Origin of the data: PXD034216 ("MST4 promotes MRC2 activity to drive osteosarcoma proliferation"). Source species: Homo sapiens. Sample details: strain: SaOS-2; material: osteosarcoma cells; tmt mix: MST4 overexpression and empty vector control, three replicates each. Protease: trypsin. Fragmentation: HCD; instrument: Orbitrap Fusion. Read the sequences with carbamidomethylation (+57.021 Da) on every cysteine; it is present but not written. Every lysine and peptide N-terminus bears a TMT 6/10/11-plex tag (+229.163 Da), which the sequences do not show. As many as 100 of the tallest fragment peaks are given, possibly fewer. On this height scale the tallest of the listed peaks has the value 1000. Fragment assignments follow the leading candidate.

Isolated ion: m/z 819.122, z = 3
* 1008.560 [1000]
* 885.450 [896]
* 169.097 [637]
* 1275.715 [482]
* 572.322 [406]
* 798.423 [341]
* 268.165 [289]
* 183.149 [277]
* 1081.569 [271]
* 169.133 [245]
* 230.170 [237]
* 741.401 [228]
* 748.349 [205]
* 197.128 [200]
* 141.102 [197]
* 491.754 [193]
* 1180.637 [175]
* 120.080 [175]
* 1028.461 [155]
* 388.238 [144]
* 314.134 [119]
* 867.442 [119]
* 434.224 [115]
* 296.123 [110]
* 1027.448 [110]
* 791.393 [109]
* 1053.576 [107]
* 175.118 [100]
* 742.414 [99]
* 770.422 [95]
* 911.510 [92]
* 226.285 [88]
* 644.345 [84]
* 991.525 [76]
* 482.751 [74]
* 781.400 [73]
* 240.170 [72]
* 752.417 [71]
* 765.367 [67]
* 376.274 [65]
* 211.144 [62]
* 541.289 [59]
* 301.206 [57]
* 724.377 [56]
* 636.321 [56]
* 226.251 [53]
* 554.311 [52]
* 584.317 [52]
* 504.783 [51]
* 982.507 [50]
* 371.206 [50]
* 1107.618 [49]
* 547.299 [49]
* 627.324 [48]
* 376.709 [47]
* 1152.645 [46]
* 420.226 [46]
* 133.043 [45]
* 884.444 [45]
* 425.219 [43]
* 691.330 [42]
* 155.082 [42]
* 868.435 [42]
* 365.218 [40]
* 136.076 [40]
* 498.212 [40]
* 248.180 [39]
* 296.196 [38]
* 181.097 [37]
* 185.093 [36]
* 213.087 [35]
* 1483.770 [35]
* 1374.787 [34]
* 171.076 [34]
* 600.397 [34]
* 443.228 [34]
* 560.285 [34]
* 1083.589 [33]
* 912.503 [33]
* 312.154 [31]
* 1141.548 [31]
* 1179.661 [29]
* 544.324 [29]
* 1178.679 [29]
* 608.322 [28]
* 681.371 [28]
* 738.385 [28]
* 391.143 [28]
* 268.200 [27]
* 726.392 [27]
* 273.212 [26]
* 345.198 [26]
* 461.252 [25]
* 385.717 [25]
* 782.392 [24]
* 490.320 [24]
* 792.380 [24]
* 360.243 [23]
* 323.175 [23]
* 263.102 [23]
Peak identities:
y1	175.118
y5	547.299
y6	644.345
y7	741.401
y7++	371.206
y8	798.423
y9	911.510
y10	1008.560
y10++	504.783
y11	1107.618
y13	1275.715
y14	1374.787
b1	301.206
b2	388.238
b4	572.322
b6	770.422
b7	885.450
b8	982.507
b9	1081.569
b10	1180.637
y6-NH3	627.324
y7-NH3	724.377
y8-NH3	781.400
y10-NH3	991.525
b6-H2O	752.417
b7-H2O	867.442
a1	273.212
a2	360.243
a4	544.324
a9	1053.576
a10	1152.645
int. PA-CO	141.102
int. GP	155.082
int. PA	169.097
int. PV-CO	169.133
int. PI-CO	183.149
int. SP	185.093
int. PV	197.128
int. PI	211.144
int. DP	213.087
int. VPA	268.165
int. PTD-H2O	296.123
int. PVV	296.196
int. DPV	312.154
int. PTD	314.134
int. PAVP	365.218
int. PPPAG	420.226
immonium F	120.080
whole tag	230.170
ID: ASPSPTDPVVPAVPIGPPPAGFR
Est. probability: 99%
Runners-up: n/a
Elemental formula: C111[13C]4H180N27[15N]O31; Calculated mass: 2454.3474 Da; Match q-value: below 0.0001; From protein: Pyruvate carboxylase, mitochondrial (PC, P11498); Taxon: Homo sapiens; Neutral mass: 2454.344 Da; Stretches of unproven order: P3-S4, P5-T6, P11-A12, P19-F22